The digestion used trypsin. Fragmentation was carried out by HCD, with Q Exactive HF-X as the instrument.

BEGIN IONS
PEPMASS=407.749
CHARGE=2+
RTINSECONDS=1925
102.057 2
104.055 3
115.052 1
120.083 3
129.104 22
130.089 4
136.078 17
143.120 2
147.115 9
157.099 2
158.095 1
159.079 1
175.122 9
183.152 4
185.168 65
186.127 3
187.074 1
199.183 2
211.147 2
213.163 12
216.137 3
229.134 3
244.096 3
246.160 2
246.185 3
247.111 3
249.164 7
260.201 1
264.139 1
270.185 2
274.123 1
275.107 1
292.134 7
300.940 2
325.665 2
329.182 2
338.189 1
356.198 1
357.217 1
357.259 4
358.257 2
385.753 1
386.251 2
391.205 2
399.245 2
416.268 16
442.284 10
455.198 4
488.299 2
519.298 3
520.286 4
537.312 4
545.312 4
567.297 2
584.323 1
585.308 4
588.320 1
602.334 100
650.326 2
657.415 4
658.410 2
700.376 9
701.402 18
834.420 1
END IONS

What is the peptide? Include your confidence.
LVGEGIAR
Reliability: 99%

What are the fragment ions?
[(175.122, "y1"), (246.160, "y2"), (416.268, "y4"), (545.312, "y5"), (602.334, "y6"), (701.402, "y7"), (213.163, "b2"), (270.185, "b3"), (158.095, "y1-NH3"), (229.134, "y2-NH3"), (399.245, "y4-NH3"), (584.323, "y6-H2O"), (585.308, "y6-NH3"), (185.168, "a2"), (129.104, "internal VG-CO"), (157.099, "internal VG"), (159.079, "internal GE-CO"), (187.074, "internal GE"), (244.096, "internal GEG"), (102.057, "Imm-E")]

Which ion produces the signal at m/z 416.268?
What appears at m/z 416.268 is y4, namely the last 4 residues (GIAR), charge 1+.